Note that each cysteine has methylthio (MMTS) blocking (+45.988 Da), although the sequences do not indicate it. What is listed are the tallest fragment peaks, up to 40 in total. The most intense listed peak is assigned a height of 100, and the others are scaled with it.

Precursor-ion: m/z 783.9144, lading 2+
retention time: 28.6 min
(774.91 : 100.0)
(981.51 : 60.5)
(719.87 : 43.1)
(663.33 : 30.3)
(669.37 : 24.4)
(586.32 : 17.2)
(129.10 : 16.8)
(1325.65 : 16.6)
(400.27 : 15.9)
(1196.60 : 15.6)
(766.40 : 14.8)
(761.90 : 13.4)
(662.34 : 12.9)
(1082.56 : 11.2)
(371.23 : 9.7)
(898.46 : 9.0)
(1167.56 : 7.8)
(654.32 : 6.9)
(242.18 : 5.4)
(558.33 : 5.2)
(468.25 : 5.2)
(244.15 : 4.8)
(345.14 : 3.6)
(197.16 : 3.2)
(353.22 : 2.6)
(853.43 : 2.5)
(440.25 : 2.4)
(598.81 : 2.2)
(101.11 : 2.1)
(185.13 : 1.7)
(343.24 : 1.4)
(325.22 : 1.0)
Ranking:
1. KIENTPTNPGDRPK (prob. 99%)
Modified residues: none
Chemical formula: C66H111N21O23
Monoisotopic mass: 1565.8162 Da
Error: -1.2 ppm
Matched intensity: 91%
Bonds covered: 8 of 13
Protein match: Peptidyl-prolyl cis-trans isomerase (HPBE_LOCUS18682, A0A183G9Q2)
Position in protein: 185-198
Observed mass: 1565.814 Da
Order taken from the database: P6-N8, P9-D11, P13-K14
Annotated peaks: 101.11 -> a1; 129.10 -> y1-H2O; 242.18 -> b2; 343.24 -> a3; 345.14 -> internal-ENT; 353.22 -> b3-H2O; 371.23 -> b3; 400.27 -> y3; 468.25 -> b4-NH3; 558.33 -> a5; 586.32 -> b5; 598.81 -> y11++; 654.32 -> y12-H2O++; 662.34 -> b12++; 663.33 -> y12++; 669.37 -> y6; 719.87 -> y13++; 774.91 -> precursor-H2O++; 898.46 -> b8; 981.51 -> y9; 1082.56 -> y10; 1167.56 -> b11; 1196.60 -> y11; 1325.65 -> y12

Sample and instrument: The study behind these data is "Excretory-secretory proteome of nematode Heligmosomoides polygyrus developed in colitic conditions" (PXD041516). The sample was taken from Heligmosomoides polygyrus bakeri. The digestion used trypsin. Tandem mass spectra were obtained on LTQ Orbitrap Elite.